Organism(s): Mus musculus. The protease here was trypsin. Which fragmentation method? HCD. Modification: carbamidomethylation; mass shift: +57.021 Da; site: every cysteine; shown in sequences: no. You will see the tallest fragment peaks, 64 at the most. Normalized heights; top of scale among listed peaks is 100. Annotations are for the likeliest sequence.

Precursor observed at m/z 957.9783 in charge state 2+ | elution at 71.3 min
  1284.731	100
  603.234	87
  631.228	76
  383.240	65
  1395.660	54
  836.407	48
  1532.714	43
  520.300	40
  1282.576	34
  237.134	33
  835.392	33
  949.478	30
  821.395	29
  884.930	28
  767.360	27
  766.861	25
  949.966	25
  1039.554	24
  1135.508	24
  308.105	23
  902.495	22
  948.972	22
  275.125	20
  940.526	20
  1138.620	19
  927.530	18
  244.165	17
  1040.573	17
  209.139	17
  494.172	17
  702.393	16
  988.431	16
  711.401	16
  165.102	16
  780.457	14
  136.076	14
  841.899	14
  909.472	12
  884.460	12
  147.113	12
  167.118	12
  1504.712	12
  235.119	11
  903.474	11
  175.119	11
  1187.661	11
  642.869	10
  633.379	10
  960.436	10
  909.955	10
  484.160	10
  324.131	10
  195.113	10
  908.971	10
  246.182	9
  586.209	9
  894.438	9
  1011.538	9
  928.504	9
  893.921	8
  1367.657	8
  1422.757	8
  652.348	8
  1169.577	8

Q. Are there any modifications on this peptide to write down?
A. The answer is no.

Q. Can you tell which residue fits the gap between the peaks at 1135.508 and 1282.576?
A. A gap of 147.068 fits phenylalanine (F), residue mass 147.068.

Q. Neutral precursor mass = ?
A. M = (m/z − 1.00728) × 2 = 1913.942 Da.

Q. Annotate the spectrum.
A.
mz,ion
147.11,y1+
209.14,internal HV-CO
235.12,internal HP
237.13,internal HV
246.18,y2+
275.13,internal HH
308.11,b2+
324.13,internal ADH
383.24,y3+
484.16,internal CADH
494.17,b4+
520.30,y4+
603.23,a5+
631.23,b5+
633.38,y5+
642.87,y10++
652.35,internal PFLFF
711.40,y11++
766.86,b12++
767.36,b12++ iso1
780.46,y6+
835.39,b13++
884.46,y14++
884.93,b14++
927.53,y7+
948.97,precursor-H2O++
949.48,precursor-NH3++
960.44,a8+
988.43,b8+
1135.51,b9+
1187.66,y9+
1282.58,b10+
1284.73,y10+
1367.66,a11+
1395.66,b11+
1532.71,b12+

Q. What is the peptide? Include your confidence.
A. FCADHPFLFFIHHVK
Confidence in the match: 0.99

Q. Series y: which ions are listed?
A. y1, y2, y3, y4, y5, y6, y7, y9, y10, y11 and y14.

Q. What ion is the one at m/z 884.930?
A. m/z 884.930 is b14++: the first 14 residues (FCADHPFLFFIHHV), charge 2+.

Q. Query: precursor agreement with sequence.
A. Calculated m/z 957.9772 implies an error of +1.1 ppm.

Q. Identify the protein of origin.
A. Serpin B6 (Serpinb6, Q60854), residues 351 to 365 (shared; other genes: 1).